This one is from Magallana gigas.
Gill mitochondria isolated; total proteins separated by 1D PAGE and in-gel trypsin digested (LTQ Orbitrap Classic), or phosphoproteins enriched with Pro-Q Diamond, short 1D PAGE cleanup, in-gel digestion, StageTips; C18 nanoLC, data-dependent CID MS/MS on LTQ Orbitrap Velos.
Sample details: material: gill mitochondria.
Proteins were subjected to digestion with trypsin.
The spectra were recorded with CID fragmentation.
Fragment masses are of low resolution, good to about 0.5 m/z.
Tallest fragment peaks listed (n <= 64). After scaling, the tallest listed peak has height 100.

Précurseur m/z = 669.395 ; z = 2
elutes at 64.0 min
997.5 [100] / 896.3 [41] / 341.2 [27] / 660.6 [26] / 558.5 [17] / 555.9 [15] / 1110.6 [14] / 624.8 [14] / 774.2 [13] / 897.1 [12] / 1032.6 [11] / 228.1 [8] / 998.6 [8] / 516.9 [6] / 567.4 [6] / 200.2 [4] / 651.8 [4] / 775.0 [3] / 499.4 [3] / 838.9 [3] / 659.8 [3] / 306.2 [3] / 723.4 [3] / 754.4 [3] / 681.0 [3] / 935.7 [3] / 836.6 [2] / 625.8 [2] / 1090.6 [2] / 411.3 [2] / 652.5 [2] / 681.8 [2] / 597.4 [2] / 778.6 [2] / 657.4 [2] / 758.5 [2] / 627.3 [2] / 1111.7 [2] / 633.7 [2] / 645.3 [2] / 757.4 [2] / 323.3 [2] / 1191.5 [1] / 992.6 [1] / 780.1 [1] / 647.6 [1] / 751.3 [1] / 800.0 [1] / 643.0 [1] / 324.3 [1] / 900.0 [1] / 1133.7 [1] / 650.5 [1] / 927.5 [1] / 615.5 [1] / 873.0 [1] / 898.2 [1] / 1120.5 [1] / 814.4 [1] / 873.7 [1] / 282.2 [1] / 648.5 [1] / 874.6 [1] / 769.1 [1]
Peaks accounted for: 228.1 b2+, 341.2 b3+, 499.4 y9++, 555.9 y10++, 558.5 y5+, 660.6 precursor-H2O++, 997.5 y9+, 998.6 y9+ 13C, 1110.6 y10+, 1111.7 y10+ 13C
Peptide call: NIIPDINLVQAK
Probability: 95%
Mods: none
Molecular formula: C60H104N16O18
Intensity explained: 54%
Bonds covered: 3 of 11
Observed mass: 1336.775 Da
Order taken from the database: N1-I2, P4-N7, L8-K12